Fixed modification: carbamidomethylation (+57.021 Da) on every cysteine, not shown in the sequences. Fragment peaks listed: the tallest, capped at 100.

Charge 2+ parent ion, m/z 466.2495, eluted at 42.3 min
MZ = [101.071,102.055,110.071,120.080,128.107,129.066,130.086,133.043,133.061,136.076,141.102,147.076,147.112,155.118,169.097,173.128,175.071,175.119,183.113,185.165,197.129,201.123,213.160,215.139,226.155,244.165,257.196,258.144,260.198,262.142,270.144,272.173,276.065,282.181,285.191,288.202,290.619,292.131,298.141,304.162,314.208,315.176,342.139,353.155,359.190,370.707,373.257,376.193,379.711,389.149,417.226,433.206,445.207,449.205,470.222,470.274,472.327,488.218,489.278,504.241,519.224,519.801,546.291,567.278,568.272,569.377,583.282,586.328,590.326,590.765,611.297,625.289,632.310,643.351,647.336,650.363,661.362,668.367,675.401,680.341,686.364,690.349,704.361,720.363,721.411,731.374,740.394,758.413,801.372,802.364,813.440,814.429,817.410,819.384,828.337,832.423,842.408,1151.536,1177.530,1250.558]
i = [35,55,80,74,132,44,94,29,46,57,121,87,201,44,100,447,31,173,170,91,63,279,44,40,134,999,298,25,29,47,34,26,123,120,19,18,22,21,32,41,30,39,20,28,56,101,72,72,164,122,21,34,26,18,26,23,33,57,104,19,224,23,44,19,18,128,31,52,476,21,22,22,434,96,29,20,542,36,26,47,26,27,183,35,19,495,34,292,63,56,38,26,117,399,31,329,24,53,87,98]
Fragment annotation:
- y1, 147.112
- y2, 244.165
- y3, 359.190
- y4, 519.224
- y5, 632.310
- y6, 731.374
- y7, 832.423
- b2, 201.123
- y1-17, 130.086
- y2-18, 226.155
- b2-18, 183.113
- b3-18, 282.181
- a2, 173.128
- internal-TVI, 314.208
- internal-ICD, 389.149
- internal-VICD, 488.218
- imm C(cam), 133.043
Peptide: VTVICDPK, high
Chemical formula: C40H70N10O13S
Precursor error: -0.0 ppm
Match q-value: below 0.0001

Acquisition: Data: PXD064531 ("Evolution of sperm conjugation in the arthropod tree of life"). The study traces how sperm conjugation evolved across arthropods and uses comparative proteomics of spermatostyles (sperm conjugate structures) from true bugs to test for molecular convergence with beetles. Spermatostyles pooled from several males were prepared in two replicate samples per species, each split into four gel slices. Digestion enzyme: trypsin. Mass spectrometer: Orbitrap Fusion Lumos.